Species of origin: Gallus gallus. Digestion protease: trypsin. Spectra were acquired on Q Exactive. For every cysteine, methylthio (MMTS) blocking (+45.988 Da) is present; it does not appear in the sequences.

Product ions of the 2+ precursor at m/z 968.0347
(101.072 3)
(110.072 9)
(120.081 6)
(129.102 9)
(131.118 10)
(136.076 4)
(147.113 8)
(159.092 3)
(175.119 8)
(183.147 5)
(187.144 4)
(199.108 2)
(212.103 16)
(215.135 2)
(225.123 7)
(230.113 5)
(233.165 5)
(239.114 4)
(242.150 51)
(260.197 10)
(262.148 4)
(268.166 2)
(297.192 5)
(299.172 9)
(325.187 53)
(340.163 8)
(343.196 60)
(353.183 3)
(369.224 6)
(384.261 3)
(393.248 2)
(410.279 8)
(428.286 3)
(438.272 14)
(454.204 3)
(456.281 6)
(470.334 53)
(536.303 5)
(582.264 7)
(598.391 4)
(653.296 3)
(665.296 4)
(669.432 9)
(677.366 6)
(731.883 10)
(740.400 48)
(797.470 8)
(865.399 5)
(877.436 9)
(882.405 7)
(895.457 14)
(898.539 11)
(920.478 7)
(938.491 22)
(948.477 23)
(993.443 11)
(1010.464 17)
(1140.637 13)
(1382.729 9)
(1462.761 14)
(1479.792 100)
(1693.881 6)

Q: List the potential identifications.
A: IQTLPNQNQTQAQPLLK
Confidence in the match: 99%

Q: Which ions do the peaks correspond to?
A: {"147.113": "y1", "260.197": "y2", "470.334": "y4", "598.391": "y5", "669.432": "y6", "898.539": "y8", "1140.637": "y10", "1382.729": "y12", "1479.792": "y13", "740.400": "y13^2+", "242.150": "b2", "343.196": "b3", "456.281": "b4", "129.102": "y1-H2O", "1462.761": "y13-NH3", "731.883": "y13-NH3^2+", "225.123": "b2-NH3", "325.187": "b3-H2O", "438.272": "b4-H2O", "536.303": "b5-NH3", "428.286": "a4", "212.103": "int(PN)", "230.113": "int(QT)", "340.163": "int(PNQ)", "454.204": "int(PNQN)", "582.264": "int(PNQNQ)", "101.072": "immonium Q"}

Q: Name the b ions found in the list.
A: b2, b3 and b4.